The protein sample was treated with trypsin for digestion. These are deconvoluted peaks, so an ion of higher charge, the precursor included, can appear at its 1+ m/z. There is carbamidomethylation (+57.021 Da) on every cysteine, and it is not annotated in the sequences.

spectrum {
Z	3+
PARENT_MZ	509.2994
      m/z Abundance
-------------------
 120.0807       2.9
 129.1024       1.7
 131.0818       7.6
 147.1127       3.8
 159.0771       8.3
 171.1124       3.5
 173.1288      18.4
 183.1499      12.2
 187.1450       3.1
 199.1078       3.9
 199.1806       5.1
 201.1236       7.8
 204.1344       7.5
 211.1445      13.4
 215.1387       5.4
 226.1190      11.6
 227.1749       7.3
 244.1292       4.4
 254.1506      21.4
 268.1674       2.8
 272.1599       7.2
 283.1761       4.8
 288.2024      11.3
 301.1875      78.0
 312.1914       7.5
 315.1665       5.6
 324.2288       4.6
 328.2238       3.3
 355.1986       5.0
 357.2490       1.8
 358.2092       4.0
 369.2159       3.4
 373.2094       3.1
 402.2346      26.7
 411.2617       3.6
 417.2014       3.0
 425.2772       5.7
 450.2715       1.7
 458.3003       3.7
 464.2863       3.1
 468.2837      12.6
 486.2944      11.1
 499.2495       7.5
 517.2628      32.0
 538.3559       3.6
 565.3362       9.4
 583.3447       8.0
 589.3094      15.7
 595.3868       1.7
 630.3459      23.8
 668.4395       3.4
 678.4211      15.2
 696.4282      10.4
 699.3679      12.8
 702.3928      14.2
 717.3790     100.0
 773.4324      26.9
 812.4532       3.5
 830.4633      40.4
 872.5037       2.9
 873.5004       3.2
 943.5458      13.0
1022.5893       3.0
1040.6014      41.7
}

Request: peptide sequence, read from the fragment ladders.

With m/z 509.2994 and charge 3+, the precursor has a neutral mass of 1524.876 Da.

Here is the y series, read from the C-terminus and starting from water plus a proton (19.018):
y1 147.1127: +128.0949 = K
y2 204.1344: +57.0217 = G
y3 301.1875: +97.0531 = P
y4 402.2346: +101.0471 = T
y5 517.2628: +115.0282 = D
y6 630.3459: +113.0831 = L/I
y7 717.3790: +87.0331 = S
y8 830.4633: +113.0843 = L/I
y9 943.5458: +113.0825 = L/I
y10 1040.6014: +97.0556 = P
Delta (MH+ - last y): 485.28 = a gap of unknown composition

With a proton (1.007) as the starting point, the b ladder from the N-terminus reads:
b2 159.0771: +158.0698 = a gap that could be A + S, or G + T
b3 272.1599: +113.0828 = L/I
b5 486.2944: +214.1345 = a gap that could be L/I + T
b6 583.3447: +97.0503 = P
b7 696.4282: +113.0835 = L/I

That gives <158.0698>L<214.1345>PLLSLDTPGK; these steps do not settle the rest. Each L may be isoleucine.

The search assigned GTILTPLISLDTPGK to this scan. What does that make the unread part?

- GT: calculated 158.069, observed 158.0698
- LT: calculated 214.132, observed 214.1345
Calculated mass 1524.876 Da; observed 1524.876 Da.

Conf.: very likely, 95%
Marked peaks:
129.1024	y1-H2O
131.0818	a2
147.1127	y1
159.0771	b2
171.1124	int. TP-CO
173.1288	int. IS-CO
183.1499	int. PL-CO
187.1450	int. TI-CO
199.1078	int. TP
199.1806	int. IL-CO
201.1236	int. IS
204.1344	y2
211.1445	int. PL
215.1387	int. TI
227.1749	int. IL
254.1506	b3-H2O
272.1599	b3
283.1761	y3-H2O
301.1875	y3
312.1914	int. LTP
324.2288	int. PLI
328.2238	int. TIL
402.2346	y4
411.2617	int. PLIS
417.2014	int. SLDT
425.2772	int. ILTP
458.3003	a5
468.2837	b5-H2O
486.2944	b5
499.2495	y5-H2O
517.2628	y5
565.3362	b6-H2O
583.3447	b6
630.3459	y6
668.4395	a7
678.4211	b7-H2O
696.4282	b7
699.3679	y7-H2O
717.3790	y7
812.4532	y8-H2O
830.4633	y8
943.5458	y9
1022.5893	y10-H2O
1040.6014	y10